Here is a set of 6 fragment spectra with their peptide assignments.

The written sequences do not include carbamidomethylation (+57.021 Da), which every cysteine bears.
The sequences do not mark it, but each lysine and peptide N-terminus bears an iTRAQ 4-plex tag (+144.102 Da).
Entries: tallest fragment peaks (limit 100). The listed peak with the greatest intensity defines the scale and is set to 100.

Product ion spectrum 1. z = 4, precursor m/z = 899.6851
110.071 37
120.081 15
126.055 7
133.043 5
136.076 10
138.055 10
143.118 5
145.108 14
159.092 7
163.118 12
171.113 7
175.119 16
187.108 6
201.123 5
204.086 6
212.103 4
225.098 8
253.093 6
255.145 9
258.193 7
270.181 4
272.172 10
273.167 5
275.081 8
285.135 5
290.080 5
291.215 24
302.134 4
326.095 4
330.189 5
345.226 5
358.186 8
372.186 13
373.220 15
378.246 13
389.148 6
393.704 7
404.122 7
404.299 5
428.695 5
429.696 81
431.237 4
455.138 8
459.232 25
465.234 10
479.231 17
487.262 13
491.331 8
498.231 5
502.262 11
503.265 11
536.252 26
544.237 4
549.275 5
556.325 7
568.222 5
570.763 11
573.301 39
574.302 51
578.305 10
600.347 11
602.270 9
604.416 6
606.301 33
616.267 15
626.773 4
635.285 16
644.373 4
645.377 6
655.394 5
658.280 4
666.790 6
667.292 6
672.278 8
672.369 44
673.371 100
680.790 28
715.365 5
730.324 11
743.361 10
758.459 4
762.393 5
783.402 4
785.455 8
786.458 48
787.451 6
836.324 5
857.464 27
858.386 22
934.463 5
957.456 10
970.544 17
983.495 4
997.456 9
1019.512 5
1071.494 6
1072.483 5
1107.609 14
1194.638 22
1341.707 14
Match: ANEFHDVNCEVVAVSVDSHFSHLAWINTPR picked at isotope +1, very strong
Bonds covered: 22 of 29
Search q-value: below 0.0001
Peak assignments: {"H immonium": 110.071, "F immonium": 120.081, "C(cam) immonium": 133.043, "internal-VA-CO": 143.118, "cleaved tag": 145.108, "W immonium": 159.092, "internal-VA": 171.113, "y1": 175.119, "internal-VS": 187.108, "internal-SH": 225.098, "internal-HD": 253.093, "y2-NH3": 255.145, "internal-VVA": 270.181, "y2": 272.172, "internal-NC": 275.081, "internal-FH": 285.135, "internal-CE": 290.080, "internal-SVD": 302.134, "b2": 330.189, "b5++": 372.186, "y3": 373.220, "internal-CEV": 389.148, "internal-NCE": 404.122, "b6++": 429.696, "a3": 431.237, "b3": 459.232, "b7++": 479.231, "y4": 487.262, "b8++": 536.252, "a4": 578.305, "y5": 600.347, "b4": 606.301, "b9++": 616.267, "b10-NH3++": 672.278, "b10++": 680.790, "a5": 715.365, "b11++": 730.324, "b5": 743.361, "y13++": 783.402, "y7": 857.464, "b6": 858.386, "b7": 957.456, "y8": 970.544, "y17++": 983.495, "b8": 1071.494, "y9": 1107.609, "y10": 1194.638, "y11": 1341.707}

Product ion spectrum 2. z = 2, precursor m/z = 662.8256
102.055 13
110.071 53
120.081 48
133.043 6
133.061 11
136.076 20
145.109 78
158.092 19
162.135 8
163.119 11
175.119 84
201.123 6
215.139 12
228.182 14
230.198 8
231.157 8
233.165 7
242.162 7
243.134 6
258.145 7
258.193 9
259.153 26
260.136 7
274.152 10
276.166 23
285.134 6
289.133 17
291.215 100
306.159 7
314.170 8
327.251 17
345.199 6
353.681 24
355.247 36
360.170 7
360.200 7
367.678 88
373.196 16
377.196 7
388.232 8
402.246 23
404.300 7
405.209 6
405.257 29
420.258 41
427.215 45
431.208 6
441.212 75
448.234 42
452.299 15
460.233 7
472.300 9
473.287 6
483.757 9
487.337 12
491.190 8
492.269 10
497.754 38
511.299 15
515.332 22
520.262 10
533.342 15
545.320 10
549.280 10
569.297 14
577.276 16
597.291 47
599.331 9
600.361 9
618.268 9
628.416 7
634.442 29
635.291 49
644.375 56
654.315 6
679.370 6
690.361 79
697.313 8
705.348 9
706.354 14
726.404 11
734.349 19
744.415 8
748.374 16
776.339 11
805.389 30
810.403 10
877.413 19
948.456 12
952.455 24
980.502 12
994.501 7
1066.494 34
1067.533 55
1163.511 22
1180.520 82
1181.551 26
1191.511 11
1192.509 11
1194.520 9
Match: NNFDIEAAMR, very strong
Bonds covered: 9 of 9
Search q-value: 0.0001
Peak assignments: {"E immonium": 102.055, "F immonium": 120.081, "cleaved tag": 145.109, "y1-NH3": 158.092, "y1": 175.119, "a1": 231.157, "b1": 259.153, "y2-NH3": 289.133, "y2": 306.159, "internal-IEA": 314.170, "a2": 345.199, "y3-NH3": 360.170, "b2": 373.196, "y3": 377.196, "y4-NH3": 431.208, "y4": 448.234, "a3": 492.269, "b3": 520.262, "y5": 577.276, "b4-NH3": 618.268, "b4": 635.291, "parent-NH3++": 654.315, "y6": 690.361, "b5": 748.374, "y7": 805.389, "b6": 877.413, "b7": 948.456, "y8": 952.455, "y9": 1066.494}

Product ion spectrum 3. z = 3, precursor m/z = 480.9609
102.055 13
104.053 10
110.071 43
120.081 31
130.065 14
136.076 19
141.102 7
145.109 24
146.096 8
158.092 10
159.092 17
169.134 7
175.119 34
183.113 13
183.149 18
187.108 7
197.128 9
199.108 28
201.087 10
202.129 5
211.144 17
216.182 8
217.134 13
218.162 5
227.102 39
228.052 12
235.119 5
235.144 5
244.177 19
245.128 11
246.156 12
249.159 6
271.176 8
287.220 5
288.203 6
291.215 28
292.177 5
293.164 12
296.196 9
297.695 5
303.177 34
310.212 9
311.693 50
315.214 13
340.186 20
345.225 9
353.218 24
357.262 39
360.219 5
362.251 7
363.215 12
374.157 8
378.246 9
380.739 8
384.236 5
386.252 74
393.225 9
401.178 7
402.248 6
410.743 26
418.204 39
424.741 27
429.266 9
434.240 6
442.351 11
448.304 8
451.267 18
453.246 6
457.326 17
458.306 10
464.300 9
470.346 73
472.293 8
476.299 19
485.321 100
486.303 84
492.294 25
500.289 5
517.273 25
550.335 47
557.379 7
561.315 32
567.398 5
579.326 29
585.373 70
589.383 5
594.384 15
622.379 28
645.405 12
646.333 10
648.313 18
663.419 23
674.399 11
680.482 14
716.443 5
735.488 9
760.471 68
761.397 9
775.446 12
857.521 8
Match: VLIPIIMVN[+0.9840]GAR, very strong
Bonds covered: 11 of 11
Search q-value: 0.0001
Peak assignments: {"M immonium": 104.053, "cleaved tag": 145.109, "y1-NH3": 158.092, "y1": 175.119, "a1": 216.182, "b1": 244.177, "y2": 246.156, "y3": 303.177, "b2": 357.262, "y4-NH3": 401.178, "y4": 418.204, "a3": 442.351, "b3": 470.346, "y5": 517.273, "b4": 567.398, "y6": 648.313, "b5": 680.482, "y7": 761.397}

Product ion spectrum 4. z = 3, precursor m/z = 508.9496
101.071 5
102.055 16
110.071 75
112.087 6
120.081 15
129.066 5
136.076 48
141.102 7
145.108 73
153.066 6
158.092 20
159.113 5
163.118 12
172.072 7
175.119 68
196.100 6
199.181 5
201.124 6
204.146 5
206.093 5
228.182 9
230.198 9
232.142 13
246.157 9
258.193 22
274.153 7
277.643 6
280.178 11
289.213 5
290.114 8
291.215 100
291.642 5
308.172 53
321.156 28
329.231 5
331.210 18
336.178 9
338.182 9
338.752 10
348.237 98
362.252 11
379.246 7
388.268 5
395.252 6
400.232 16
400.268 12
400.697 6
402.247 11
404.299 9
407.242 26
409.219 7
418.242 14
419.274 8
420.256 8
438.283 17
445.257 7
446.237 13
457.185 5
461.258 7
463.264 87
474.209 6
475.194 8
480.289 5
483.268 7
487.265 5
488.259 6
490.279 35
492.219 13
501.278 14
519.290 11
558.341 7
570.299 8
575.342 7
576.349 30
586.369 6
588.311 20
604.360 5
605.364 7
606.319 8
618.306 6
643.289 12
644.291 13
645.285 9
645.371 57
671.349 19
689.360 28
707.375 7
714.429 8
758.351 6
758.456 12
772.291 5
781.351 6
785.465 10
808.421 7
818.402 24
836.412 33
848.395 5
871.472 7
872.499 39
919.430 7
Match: SVSTSTEIIN[+0.9840]GK, very strong
Bonds covered: 11 of 11
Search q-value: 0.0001
Peak assignments: {"E immonium": 102.055, "cleaved tag": 145.108, "a1": 204.146, "b1": 232.142, "y1": 291.215, "b2": 331.210, "y2": 348.237, "b3-H2O": 400.232, "b3": 418.242, "y3-NH3": 446.237, "y3": 463.264, "b4-H2O": 501.278, "b4": 519.290, "y4-H2O": 558.341, "y4": 576.349, "b5-H2O": 588.311, "b5": 606.319, "b6-H2O": 689.360, "b6": 707.375, "a7": 808.421, "b7-H2O": 818.402, "b7": 836.412}

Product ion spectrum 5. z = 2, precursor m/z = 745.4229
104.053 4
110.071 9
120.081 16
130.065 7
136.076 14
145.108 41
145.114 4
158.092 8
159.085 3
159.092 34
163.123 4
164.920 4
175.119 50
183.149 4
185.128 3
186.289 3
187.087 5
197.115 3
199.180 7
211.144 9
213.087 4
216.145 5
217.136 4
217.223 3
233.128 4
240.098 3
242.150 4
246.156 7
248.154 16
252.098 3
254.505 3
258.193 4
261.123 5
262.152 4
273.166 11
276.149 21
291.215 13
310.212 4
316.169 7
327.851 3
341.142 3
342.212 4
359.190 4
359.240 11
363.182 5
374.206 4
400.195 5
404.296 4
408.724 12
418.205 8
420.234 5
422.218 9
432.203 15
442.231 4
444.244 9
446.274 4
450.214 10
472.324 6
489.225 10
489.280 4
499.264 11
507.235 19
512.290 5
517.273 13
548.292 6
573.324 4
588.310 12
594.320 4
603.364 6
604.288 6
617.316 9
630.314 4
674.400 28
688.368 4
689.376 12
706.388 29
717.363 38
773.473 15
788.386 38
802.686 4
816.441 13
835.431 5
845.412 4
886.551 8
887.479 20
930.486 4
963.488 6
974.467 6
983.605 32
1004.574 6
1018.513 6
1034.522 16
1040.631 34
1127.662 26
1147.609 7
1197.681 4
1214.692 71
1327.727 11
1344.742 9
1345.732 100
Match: MSSGPLVAMILAR, very strong
Bonds covered: 12 of 12
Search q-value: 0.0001
Peak assignments: {"M immonium": 104.053, "cleaved tag": 145.108, "y1-NH3": 158.092, "y1": 175.119, "internal-PL-CO": 183.149, "internal-LA": 185.128, "internal-PL": 211.144, "y2": 246.156, "a1": 248.154, "b1": 276.149, "internal-PLV": 310.212, "internal-AMI": 316.169, "y3-NH3": 342.212, "y3": 359.240, "b2": 363.182, "a3": 422.218, "b3-H2O": 432.203, "b3": 450.214, "y4": 472.324, "b4-H2O": 489.225, "b4": 507.235, "internal-PLVAM": 512.290, "y5": 603.364, "b5": 604.288, "y6": 674.400, "y7": 773.473, "b7": 816.441, "y8": 886.551, "b8": 887.479, "y9": 983.605, "b9": 1018.513, "y10": 1040.631, "y11": 1127.662, "y12": 1214.692}

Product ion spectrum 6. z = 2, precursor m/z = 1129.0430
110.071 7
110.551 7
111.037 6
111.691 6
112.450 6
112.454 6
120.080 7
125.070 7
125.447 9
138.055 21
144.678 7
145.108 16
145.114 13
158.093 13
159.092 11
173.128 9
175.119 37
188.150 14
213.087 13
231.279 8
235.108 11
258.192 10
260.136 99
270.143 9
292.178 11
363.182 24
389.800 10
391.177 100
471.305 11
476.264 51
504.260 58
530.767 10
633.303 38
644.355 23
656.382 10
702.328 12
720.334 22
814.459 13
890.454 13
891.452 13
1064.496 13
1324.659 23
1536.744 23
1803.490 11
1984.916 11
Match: DMLESPDFSTVLNTCLNR picked at isotope +1, strong
Bonds covered: 8 of 17
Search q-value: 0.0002
Peak assignments: {"F immonium": 120.080, "cleaved tag": 145.108, "y1-NH3": 158.093, "y1": 175.119, "internal-PD": 213.087, "internal-FS": 235.108, "b1": 260.136, "a2": 363.182, "b2": 391.177, "a3": 476.264, "b3": 504.260, "b4": 633.303, "b5-H2O": 702.328, "b5": 720.334, "y7": 890.454, "y7 isotope": 891.452, "y11": 1324.659, "y13": 1536.744}

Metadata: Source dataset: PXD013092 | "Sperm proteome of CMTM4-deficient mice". Sample organism: Mus musculus. Proteolysis was carried out with trypsin. Spectra from Q Exactive.